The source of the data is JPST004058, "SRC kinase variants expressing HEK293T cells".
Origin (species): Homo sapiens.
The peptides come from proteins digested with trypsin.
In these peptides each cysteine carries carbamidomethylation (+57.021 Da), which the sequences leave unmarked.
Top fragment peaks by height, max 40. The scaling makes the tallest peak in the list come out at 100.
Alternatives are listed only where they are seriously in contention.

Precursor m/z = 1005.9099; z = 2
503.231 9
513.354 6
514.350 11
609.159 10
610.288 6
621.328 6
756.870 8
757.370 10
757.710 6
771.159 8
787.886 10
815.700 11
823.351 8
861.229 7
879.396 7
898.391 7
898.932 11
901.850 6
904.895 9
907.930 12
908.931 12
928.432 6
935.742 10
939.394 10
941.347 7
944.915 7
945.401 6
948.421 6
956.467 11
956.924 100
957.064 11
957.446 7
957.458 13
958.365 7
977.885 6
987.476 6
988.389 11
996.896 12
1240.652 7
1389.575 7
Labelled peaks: {"precursor-H3PO4++": 956.924, "precursor-H2O++": 996.896, "b6": 771.159, "y11": 1240.652, "y4": 513.354}
Possible sequences:
  S(ph)SFSS(ph)DPDESEGIPLKR | 0.20
  S(ph)S(ph)FSSDPDESEGIPLKR | 0.10
  S(ph)SFS(ph)SDPDESEGIPLKR | 0.10
  SSFS(ph)S(ph)DPDESEGIPLKR | 0.05
The doubt is over which residue is modified.
Precursor neutral mass: 2009.805 Da